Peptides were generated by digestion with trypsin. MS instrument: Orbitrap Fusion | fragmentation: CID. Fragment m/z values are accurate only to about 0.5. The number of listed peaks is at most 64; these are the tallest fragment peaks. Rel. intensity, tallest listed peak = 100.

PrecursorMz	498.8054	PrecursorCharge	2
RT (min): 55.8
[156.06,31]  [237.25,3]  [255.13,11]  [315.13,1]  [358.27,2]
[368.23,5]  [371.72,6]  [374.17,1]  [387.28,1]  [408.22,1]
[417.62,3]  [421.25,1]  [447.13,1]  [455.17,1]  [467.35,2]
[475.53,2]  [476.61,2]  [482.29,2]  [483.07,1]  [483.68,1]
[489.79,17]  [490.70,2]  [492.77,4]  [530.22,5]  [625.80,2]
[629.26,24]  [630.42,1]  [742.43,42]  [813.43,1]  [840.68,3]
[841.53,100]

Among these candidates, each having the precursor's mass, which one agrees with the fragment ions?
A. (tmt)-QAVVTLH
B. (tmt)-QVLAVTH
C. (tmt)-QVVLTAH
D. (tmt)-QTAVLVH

D fits best.

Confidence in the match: 0.99
Assignments:
- 841.53: b6
- 742.43: b5
- 156.06: y1
- 629.26: b4
- 489.79: p-18(2+)
- 255.13: y2
- 530.22: b3
- 368.23: y3
- 237.25: y2-18
- 358.27: b1
- 630.42: b4 M+1